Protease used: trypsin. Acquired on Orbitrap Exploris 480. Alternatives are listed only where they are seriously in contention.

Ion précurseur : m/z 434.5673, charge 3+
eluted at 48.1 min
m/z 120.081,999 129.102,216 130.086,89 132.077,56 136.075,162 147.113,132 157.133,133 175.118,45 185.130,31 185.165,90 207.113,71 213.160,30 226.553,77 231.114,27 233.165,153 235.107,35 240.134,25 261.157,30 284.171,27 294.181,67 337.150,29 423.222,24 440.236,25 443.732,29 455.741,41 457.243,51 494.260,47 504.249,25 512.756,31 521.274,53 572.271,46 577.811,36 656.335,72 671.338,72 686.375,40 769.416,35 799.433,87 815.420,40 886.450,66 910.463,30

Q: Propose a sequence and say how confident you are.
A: FLNQKVDYFK [99%]

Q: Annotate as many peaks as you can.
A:
imm. F	120.081
y1-H2O	129.102
imm. Y	136.075
a2	233.165
y1	147.113
y1-NH3	130.086
y6	799.433
y5	671.338
y2	294.181
y8²⁺	521.274
y3	457.243
y4	572.271
y7-NH3²⁺	455.741
y9²⁺	577.811
y8-NH3²⁺	512.756
y7-NH3	910.463
b2	261.157

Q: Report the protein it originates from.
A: Uncharacterized protein (Ferpe_1912, H9UEL8), residues 246 to 255.

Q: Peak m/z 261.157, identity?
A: m/z 261.157 is assigned as b2, that is, the first 2 residues (FL), charge 1+.

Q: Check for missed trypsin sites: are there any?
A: After K5; 1 in total.